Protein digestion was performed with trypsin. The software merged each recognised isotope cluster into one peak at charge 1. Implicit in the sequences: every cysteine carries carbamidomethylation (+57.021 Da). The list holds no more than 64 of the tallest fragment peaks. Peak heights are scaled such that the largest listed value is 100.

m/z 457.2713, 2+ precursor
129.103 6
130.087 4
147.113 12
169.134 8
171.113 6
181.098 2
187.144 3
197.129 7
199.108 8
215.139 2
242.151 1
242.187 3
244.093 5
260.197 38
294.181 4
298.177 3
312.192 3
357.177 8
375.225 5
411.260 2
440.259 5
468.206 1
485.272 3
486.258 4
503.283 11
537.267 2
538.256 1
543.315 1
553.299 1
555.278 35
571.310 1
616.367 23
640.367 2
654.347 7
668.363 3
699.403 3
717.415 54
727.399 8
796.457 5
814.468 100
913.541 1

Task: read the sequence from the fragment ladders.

Precursor (2+) at m/z 457.2713: neutral mass 912.528 Da.

y series (read from the C-terminus; start 19.018, water plus a proton):
y1 147.113: +128.095 = K
y2 260.197: +113.084 = L/I
y3 375.225: +115.028 = D
y4 503.283: +128.058 = Q
y5 616.367: +113.084 = L/I
y6 717.415: +101.048 = T
y7 814.468: +97.053 = P
From the last y ion to the intact peptide (MH+): 99.07 = V

b ions in order from the N-terminus, measured from a proton (1.007):
b2 197.129: +196.122 = maybe P + V; order not shown
b3 298.177: +101.048 = T
b4 411.260: +113.083 = L/I
b6 654.347: +243.087 = maybe D + Q, or E + N, or G + W; order not shown
From the final b ion to the full peptide (MH+, water subtracted): 241.18 = maybe K + L/I; order not shown

Record: peptide VPTIQDIK, matched; mass 912.528 Da, calculated. Telling L from I takes more than these masses.

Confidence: very high
Peak assignments: 129.103 is y1-H2O, 130.087 is y1-NH3, 147.113 is y1, 169.134 is a2, 171.113 is int. PT-CO, 181.098 is int. PT-H2O, 187.144 is int. TI-CO, 197.129 is b2, 199.108 is int. PT, 215.139 is int. TI, 242.151 is int. IQ, 242.187 is y2-H2O, 244.093 is int. QD, 260.197 is y2, 294.181 is int. PTI-H2O, 298.177 is b3, 312.192 is int. PTI, 357.177 is int. IQD, 375.225 is y3, 411.260 is b4, 485.272 is y4-H2O, 486.258 is y4-NH3, 503.283 is y4, 555.278 is int. PTIQD, 616.367 is y5, 654.347 is b6, 668.363 is int. PTIQDI, 699.403 is y6-H2O, 717.415 is y6, 796.457 is y7-H2O, 814.468 is y7, 913.541 is precursor